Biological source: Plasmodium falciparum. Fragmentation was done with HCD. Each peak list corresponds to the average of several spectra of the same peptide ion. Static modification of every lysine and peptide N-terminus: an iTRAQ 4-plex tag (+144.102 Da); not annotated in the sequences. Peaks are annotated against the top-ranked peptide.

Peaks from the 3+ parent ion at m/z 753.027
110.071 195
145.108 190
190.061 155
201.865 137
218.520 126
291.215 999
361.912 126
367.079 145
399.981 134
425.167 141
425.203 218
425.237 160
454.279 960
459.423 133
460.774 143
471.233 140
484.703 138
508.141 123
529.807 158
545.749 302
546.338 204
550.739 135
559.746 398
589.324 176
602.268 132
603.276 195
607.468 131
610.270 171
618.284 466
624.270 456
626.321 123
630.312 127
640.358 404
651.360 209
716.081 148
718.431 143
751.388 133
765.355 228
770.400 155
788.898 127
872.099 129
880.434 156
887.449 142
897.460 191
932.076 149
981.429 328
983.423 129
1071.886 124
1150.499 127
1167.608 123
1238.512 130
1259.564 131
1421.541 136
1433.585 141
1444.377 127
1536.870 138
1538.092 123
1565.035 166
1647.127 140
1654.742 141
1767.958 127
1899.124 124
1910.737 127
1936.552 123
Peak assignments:
* 110.071 = immonium H
* 145.108 = intact tag
* 291.215 = y1
* 454.279 = y2
* 471.233 = b3-H2O
* 550.739 = b8-H2O++
* 559.746 = b8++
* 618.284 = b4
* 624.270 = b9++
* 630.312 = y8-NH3++
* 640.358 = y3
* 751.388 = y4-H2O
* 765.355 = b5
* 880.434 = y5-NH3
* 897.460 = y5
* 981.429 = b7
First choice: ENTEFTDHELQEWYK
How sure: 99%
Modified residues: only the fixed ones
Molecular formula: C96[13C]6H145N23[15N]2O33
Calculated mass: 2256.0579 Da